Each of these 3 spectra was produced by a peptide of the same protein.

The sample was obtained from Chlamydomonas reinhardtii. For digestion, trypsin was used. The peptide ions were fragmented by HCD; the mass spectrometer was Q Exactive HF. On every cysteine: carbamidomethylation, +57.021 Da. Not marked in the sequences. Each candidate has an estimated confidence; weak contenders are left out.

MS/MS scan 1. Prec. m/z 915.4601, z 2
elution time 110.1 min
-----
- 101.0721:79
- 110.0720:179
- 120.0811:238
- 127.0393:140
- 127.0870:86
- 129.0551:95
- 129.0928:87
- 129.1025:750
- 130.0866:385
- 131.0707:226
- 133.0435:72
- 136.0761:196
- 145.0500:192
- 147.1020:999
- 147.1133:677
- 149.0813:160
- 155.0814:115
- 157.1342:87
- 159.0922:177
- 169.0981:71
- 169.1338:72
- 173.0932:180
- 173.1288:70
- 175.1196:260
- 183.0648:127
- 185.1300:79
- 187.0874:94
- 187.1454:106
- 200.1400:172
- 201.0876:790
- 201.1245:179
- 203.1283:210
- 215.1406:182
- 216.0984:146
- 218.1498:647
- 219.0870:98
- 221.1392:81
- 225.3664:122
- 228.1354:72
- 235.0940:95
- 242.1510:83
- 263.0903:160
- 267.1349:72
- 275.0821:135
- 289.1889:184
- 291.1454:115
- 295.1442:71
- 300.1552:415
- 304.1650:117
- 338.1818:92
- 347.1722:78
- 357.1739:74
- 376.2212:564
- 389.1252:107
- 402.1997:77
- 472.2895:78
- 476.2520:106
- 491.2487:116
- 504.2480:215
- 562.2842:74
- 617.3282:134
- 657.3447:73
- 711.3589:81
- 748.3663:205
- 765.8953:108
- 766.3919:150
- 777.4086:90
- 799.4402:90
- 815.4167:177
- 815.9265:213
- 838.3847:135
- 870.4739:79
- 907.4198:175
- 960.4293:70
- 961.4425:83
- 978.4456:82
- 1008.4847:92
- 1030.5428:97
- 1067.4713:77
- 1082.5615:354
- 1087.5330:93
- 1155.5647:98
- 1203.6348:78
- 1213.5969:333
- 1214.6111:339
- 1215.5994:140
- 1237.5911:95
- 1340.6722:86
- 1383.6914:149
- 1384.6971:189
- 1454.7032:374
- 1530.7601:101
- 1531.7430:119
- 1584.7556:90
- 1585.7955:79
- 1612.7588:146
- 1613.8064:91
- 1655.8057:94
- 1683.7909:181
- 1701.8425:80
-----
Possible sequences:
1) AEVFGIPRPDWADSAAK (0.90)
Explained peaks:
120.0811,imm. F
129.1025,y1-H2O
130.0866,y1-NH3
147.1133,y1
159.0922,imm. W
173.0932,a2
200.1400,y2-H2O
201.0876,b2
201.1245,y2-NH3
218.1498,y2
289.1889,y3
300.1552,b3
304.1650,int VFG
376.2212,y4
476.2520,a5
491.2487,y5
504.2480,b5
562.2842,y6
617.3282,b6
748.3663,y7
765.8953,y14++
766.3919,y14++ M+1
815.4167,y15++
870.4739,b8
960.4293,y9
1082.5615,b10
1213.5969,y11
1383.6914,y13
1384.6971,y13 M+1
1454.7032,b13
1530.7601,y14
1612.7588,b15
1683.7909,b16

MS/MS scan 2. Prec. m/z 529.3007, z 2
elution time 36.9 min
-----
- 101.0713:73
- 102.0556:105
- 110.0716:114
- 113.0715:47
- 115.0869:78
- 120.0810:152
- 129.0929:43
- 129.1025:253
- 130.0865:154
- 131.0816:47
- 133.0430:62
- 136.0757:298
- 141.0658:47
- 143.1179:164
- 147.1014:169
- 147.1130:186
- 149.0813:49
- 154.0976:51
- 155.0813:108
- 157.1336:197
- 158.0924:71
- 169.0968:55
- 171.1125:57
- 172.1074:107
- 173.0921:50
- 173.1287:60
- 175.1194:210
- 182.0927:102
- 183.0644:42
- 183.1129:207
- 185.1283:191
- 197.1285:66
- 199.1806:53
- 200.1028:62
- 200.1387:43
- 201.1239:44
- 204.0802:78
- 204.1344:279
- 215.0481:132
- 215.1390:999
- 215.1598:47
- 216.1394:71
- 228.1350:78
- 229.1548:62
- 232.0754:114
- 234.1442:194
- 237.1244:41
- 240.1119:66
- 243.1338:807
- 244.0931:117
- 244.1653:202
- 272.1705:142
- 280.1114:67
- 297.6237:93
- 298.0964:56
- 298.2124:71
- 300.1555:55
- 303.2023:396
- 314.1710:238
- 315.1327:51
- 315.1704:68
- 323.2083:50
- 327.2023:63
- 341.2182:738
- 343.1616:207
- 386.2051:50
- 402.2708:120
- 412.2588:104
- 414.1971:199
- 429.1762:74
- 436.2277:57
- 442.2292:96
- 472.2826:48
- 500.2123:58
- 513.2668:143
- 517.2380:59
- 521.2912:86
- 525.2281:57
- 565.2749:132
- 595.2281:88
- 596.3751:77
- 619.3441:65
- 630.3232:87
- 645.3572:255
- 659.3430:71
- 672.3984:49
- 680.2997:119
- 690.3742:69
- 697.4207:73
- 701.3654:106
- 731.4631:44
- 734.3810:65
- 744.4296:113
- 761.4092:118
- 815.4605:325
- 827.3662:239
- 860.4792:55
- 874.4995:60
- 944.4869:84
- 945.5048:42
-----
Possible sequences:
1) LEAVDGAVVGK (0.99)
Explained peaks:
102.0556,imm. E
129.1025,y1-H2O
130.0865,y1-NH3
147.1130,y1
204.1344,y2
215.1390,a2
228.1350,int GAV
243.1338,b2
244.0931,int DGA
300.1555,int EAV
303.2023,y3
314.1710,b3
327.2023,int GAVV
343.1616,int AVDG
402.2708,y4
645.3572,y7
744.4296,y8
815.4605,y9

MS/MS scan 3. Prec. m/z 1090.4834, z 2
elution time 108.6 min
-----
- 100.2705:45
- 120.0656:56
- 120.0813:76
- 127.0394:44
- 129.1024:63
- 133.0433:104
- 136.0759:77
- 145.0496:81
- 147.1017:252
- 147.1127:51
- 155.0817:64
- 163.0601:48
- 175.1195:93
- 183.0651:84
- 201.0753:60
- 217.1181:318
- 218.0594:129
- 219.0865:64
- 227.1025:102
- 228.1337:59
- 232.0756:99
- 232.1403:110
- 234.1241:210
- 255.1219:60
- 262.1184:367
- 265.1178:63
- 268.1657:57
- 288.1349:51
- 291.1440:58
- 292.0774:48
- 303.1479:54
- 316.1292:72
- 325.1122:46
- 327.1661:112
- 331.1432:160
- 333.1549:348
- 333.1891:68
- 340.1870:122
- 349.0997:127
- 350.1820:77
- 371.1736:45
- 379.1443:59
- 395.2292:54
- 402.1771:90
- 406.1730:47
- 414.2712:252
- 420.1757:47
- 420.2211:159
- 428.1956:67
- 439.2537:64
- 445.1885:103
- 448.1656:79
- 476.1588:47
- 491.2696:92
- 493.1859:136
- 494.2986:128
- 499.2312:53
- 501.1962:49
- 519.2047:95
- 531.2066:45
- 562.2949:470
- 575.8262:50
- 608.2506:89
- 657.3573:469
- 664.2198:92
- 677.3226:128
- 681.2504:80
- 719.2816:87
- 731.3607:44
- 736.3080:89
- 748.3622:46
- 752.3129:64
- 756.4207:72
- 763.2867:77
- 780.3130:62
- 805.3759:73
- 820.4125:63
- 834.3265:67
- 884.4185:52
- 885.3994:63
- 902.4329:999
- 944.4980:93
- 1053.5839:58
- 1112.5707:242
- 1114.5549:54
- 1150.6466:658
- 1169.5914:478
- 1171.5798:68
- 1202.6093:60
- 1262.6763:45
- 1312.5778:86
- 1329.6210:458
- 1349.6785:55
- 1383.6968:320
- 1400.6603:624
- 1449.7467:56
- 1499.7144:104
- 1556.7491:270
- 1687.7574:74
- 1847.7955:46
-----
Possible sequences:
1) NFACMGVACGPLPGADAASTGR (0.90)
Explained peaks:
120.0813,imm. F
133.0433,imm. C(cam)
155.0817,int GP
175.1195,y1
218.0594,int CG
228.1337,int GVA
232.0756,int AC
232.1403,y2
234.1241,a2
262.1184,b2
268.1657,int GPL
292.0774,int CM
316.1292,b3-NH3
331.1432,int VAC
333.1549,b3
333.1891,y3
349.0997,int CMG
379.1443,int FAC
420.2211,y4
428.1956,int CGPL
448.1656,int CMGV
476.1588,b4-NH3
493.1859,b4
562.2949,y6
664.2198,b6-NH3
677.3226,y7
681.2504,b6
748.3622,y8
763.2867,b7-NH3
780.3130,b7
805.3759,y9
834.3265,b8-NH3
884.4185,y10-H2O
885.3994,y10-NH3
902.4329,y10
1112.5707,y12
1169.5914,y13
1329.6210,y14
1400.6603,y15
1499.7144,y16
1556.7491,y17
1847.7955,b19

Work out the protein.
E1 ubiquitin-activating enzyme (CHLRE_09g386400v5, A8J1C1).

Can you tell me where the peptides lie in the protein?
LEAVDGAVVGK (365-375), NFACMGVACGPLPGADAASTGR (478-499), AEVFGIPRPDWADSAAK (774-790).

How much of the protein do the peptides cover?
Sequence coverage: 50/1061 residues, 5%.